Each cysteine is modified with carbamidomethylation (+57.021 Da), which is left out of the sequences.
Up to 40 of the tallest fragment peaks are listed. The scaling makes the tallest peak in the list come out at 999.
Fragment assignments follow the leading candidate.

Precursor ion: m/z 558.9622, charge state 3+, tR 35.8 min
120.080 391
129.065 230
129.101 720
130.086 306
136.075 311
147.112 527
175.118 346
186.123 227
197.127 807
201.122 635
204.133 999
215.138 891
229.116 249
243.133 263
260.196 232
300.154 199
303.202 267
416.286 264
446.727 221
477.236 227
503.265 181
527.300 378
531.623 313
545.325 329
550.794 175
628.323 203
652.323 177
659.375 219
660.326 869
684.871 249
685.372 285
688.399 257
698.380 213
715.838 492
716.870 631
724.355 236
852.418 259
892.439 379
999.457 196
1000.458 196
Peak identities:
m/z 147.112: y1 +K
m/z 204.133: y2 +G
m/z 303.202: y3 +V
m/z 416.286: y4 +L
m/z 545.325: y5 +E
m/z 660.326: y11++
m/z 716.870: y12++ +L
m/z 243.133: b2 +EI
m/z 129.101: y1-H2O
m/z 130.086: y1-NH3
m/z 186.123: y2-H2O
m/z 684.871: y12-CH4SO++
m/z 852.418: b7-H2O
m/z 999.457: b8-H2O
m/z 215.138: a2
m/z 685.372: y12-CH4SO++ iso1
m/z 1000.458: b8-H2O iso1
Hits:
1) EILNREDM(+15.99)IELVGK (secure)
Theoretical neutral mass: 1673.8658 Da
Precursor error: -0.6 ppm
Cleavages seen: 7 of 13
Source protein: AFG3-like protein spg-7 (spg-7, Q9N3T5)
Protein's organism: Caenorhabditis elegans
Observed mass: 1673.865 Da

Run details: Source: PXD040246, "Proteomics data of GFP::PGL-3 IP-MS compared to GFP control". The origin of the sample is Caenorhabditis elegans. Protein digestion was performed with trypsin. Instrument and fragmentation method: Orbitrap Exploris 480, HCD.